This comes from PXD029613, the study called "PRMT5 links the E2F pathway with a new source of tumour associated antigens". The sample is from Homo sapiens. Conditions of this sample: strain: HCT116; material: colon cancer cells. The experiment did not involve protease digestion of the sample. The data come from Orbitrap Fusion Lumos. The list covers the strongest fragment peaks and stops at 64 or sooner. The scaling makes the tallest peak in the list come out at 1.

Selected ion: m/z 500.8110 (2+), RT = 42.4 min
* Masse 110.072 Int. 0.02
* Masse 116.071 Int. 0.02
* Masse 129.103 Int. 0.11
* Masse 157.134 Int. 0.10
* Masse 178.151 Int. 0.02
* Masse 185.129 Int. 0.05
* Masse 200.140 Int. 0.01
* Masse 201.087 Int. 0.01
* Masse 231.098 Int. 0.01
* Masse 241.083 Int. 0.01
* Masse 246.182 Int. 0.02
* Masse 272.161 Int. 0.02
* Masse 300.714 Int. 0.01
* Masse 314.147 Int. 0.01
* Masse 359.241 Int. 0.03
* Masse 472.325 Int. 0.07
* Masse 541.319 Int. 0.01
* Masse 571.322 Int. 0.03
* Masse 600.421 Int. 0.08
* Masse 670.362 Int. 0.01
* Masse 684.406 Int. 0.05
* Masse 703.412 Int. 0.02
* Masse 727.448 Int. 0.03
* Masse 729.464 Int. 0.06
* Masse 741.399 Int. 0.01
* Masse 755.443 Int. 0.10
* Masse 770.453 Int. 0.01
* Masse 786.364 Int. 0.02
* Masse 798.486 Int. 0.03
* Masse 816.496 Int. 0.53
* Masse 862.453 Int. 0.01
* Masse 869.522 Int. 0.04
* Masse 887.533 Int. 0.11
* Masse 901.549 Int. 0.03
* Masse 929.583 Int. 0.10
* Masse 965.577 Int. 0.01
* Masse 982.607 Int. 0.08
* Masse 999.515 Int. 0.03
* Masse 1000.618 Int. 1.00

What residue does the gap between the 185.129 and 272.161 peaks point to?
The gap equals 87.032 and corresponds to serine (S), which has a residue mass of 87.032.

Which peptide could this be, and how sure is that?
- ALSEKLARL: 99%

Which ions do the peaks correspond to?
157.134 = a_2; 185.129 = b_2; 272.161 = b_3; 300.714 = y_5++; 359.241 = y_3; 472.325 = y_4; 600.421 = y_5; 729.464 = y_6; 798.486 = y_7-H2O; 816.496 = y_7; 869.522 = b_8; 929.583 = y_8; 1000.618 = p

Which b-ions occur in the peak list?
b2, b3 and b8.